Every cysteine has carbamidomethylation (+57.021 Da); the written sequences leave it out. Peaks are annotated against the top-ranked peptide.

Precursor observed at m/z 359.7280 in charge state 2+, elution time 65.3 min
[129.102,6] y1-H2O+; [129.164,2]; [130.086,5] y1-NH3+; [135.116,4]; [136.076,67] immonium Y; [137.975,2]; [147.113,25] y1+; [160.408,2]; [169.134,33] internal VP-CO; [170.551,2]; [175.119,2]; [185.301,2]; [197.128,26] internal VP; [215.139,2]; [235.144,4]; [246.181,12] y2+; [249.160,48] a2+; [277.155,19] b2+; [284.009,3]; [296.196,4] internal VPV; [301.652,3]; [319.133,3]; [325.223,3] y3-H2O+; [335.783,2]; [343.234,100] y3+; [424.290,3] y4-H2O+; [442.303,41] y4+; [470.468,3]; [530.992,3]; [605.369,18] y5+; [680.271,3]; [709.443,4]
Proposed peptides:
1. LYVPVK (99%)
PTMs: none
Monoisotopic mass: 717.4425 Da
Error: -1.5 ppm
Explained intensity: 90%
Bonds covered: 5 of 5
Residues whose order the peaks leave open: none

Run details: Organism: Homo sapiens. Fragmentation type: HCD.